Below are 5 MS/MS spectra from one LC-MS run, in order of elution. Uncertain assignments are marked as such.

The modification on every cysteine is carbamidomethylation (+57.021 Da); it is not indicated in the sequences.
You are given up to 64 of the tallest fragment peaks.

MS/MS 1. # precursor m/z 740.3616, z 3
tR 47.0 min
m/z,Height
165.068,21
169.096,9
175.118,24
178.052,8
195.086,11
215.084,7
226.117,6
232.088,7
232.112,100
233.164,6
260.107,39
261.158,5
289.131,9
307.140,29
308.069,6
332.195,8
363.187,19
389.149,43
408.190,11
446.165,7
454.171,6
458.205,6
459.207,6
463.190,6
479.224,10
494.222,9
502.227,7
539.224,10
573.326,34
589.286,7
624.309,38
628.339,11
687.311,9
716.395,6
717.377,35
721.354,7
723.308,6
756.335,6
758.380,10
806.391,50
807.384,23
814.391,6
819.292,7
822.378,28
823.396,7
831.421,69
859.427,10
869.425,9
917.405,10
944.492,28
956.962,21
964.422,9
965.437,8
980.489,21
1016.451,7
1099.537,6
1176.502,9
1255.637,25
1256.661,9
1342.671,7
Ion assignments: 232.112 a2; 260.107 b2; 289.131 internal CK; 363.187 y3; 389.149 b3; 502.227 b4; 573.326 y5; 628.339 y12(2+); 717.377 y7; 807.384 y15-NH3(2+); 814.391 y8-NH3; 831.421 y8; 859.427 y16(2+); 944.492 y9; 964.422 b8; 980.489 y18(2+); 1176.502 b10; 1255.637 y12; 1342.671 y13
ID: CVEISCKSPDVINGSPISQ(+0.98)K
How sure: highly likely, 95%
Could also be: none

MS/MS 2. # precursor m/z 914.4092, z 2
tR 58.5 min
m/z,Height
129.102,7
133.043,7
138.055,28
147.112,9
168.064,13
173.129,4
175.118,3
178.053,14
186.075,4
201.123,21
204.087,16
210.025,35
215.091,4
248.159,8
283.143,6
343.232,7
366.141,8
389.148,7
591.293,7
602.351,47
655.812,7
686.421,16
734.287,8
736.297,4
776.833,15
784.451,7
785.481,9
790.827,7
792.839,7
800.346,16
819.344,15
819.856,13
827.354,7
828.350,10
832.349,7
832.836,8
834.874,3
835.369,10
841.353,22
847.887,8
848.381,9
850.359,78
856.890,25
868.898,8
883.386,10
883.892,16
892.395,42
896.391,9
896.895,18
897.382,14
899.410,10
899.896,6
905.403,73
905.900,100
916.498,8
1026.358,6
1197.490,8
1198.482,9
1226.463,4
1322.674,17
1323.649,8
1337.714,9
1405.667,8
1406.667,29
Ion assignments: -
ID: unknown

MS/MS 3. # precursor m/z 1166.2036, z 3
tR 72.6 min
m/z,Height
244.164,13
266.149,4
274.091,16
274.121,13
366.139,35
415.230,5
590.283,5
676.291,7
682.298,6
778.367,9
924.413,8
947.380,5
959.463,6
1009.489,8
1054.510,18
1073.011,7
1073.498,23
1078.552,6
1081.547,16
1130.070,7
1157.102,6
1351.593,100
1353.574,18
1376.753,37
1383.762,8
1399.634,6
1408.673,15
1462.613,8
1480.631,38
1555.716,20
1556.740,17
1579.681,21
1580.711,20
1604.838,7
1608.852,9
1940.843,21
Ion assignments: 274.121 b2; 676.291 y11(2+); 682.298 y5; 778.367 b13(2+); 924.413 y7; 1054.510 b9; 1073.011 b18(2+); 1351.593 y11; 1408.673 b12; 1462.613 y12-H2O; 1480.631 y12; 1555.716 b13; 1579.681 y13; 1940.843 y16
ID: LCMAALKHQ(+0.98)PQEFPTYVEPTNDEICEAFR selected as M+1
How sure: highly likely, 85%
Could also be: something else (less likely, 15%)

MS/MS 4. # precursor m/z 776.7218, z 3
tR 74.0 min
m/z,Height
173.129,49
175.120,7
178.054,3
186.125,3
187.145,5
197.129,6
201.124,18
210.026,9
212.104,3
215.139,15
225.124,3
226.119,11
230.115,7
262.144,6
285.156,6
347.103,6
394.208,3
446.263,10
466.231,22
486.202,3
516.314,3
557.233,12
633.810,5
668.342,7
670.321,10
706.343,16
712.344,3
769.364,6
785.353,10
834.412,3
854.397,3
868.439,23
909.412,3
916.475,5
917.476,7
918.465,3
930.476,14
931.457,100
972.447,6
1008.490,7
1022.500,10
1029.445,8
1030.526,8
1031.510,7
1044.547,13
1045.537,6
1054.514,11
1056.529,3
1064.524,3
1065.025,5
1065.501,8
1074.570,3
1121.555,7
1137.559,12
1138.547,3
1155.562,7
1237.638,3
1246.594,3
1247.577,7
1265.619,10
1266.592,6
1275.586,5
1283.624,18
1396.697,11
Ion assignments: 173.129 a2; 187.145 internal IT-CO; 197.129 internal IT-H2O; 201.124 b2; 212.104 internal TQ-H2O; 215.139 internal IT; 230.115 internal TQ; 262.144 y2; 446.263 y4; 466.231 y8(2+); 486.202 internal PQ(+0.98)CV; 633.810 b11-NH3(2+); 670.321 internal PQ(+0.98)CVAI; 712.344 b6; 769.364 b7; 834.412 y7; 868.439 b8; 931.457 y8; 1044.547 y9; 1054.514 b9; 1137.559 b10-H2O; 1155.562 b10; 1265.619 b11-H2O; 1266.592 b11-NH3; 1283.624 b11; 1396.697 b12
ID: SITCIHGVWTQLPQ(+0.98)CVAIDK selected as M+1
How sure: highly likely, 90%
Could also be: none

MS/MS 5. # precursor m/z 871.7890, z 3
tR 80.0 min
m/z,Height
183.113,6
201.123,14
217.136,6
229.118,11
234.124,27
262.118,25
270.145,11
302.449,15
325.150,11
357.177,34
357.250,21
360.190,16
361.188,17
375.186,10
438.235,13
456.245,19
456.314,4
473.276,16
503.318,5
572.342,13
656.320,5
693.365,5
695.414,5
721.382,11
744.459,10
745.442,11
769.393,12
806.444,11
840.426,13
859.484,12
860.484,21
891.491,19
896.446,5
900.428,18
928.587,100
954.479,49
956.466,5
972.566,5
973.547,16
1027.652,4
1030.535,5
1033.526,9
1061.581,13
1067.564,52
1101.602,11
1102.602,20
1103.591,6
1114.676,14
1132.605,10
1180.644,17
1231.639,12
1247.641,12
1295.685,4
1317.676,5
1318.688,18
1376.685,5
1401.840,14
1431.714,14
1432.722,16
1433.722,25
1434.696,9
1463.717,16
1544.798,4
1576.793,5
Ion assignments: 234.124 a2; 262.118 b2; 357.177 internal DIQ; 361.188 b3; 456.245 internal NILN(+0.98); 503.318 y4; 656.320 b6; 744.459 y6; 769.393 b7; 840.426 b8; 859.484 y7; 860.484 y7 M+1; 954.479 b9; 972.566 y8; 1067.564 b10; 1101.602 y9; 1102.602 y9 M+1; 1180.644 b11; 1295.685 b12; 1317.676 y11; 1318.688 y11 M+1; 1432.722 y12; 1433.722 y12 M+1
ID: NFVASHIANILN(+0.98)SEELDIQDLKK selected as M+1
How sure: about even, 45%
Could also be: NFVASHIANILNSEELDIQ(+0.98)DLKK selected as M+1 (about even, 40%); NFVASHIANILN(+0.98)SEELDIQ(+0.98)DLKK (less likely, 5%)
The extra dalton could be deamidation or an isotope peak.

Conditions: This one is from Homo sapiens. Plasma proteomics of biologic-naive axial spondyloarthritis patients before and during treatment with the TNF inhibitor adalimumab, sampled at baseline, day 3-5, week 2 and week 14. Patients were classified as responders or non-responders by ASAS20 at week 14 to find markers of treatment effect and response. Sample details: material: depleted plasma; treatment: adalimumab; clinical group: axial spondyloarthritis, non-responder. Digestion of the proteins employed trypsin. Note that the instrument was Q Exactive HF.